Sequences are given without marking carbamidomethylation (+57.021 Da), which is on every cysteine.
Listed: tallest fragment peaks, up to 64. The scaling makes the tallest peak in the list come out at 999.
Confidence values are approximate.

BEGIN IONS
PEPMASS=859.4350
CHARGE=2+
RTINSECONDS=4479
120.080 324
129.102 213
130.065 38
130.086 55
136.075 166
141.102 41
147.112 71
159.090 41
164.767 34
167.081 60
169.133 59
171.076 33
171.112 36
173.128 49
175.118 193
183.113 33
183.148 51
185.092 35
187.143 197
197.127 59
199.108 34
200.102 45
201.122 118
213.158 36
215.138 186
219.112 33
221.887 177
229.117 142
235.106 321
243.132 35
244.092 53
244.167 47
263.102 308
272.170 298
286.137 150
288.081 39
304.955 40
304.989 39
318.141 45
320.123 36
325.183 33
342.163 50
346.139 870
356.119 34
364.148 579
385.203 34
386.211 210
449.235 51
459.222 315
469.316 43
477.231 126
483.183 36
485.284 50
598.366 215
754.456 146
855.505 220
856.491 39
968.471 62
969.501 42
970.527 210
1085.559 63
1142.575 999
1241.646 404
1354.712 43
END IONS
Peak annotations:
m/z 175.118: y1 +R
m/z 272.170: y2 +P
m/z 386.211: y3 +N
m/z 485.284: y4 +V
m/z 598.366: y5 +L
m/z 754.456: y7 +GV
m/z 855.505: y8 +T
m/z 970.527: y9 +D
m/z 1085.559: y10 +D
m/z 1142.575: y11 +G
m/z 1241.646: y12 +V
m/z 1354.712: y13 +L
m/z 263.102: b2 +DF
m/z 364.148: b3 +T
m/z 477.231: b4 +L
m/z 346.139: b3-18
m/z 459.222: b4-18
m/z 235.106: a2
m/z 449.235: a4
m/z 187.143: TL-28 internal
m/z 197.127: TL-18 internal
m/z 213.158: LV internal
m/z 215.138: TL internal
m/z 288.081: GDD internal
m/z 120.080: imm F
Leading candidate: DFTLVGDDTGVLVNPR
P(correct): 99%
PTMs: none | Elemental formula: C75H120N20O26 | Error: -7.5 ppm | Matched intensity: 73% | Cleavages seen: 13 of 15 | Protein: Glutamine and serine-rich protein 1 (Qser1, A0A338P6K9) | Protein positions: 1078-1093 | Organism: Mus musculus | Neutral mass: 1716.855 Da | Order not shown by the fragments: D1-F2, G10-V11

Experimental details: Organism: Mus musculus. Experimental condition: material: male germ cells; fraction: fraction 1. Protease used: trypsin. The fragmentation method was HCD, and the measurements were made on Q Exactive HF.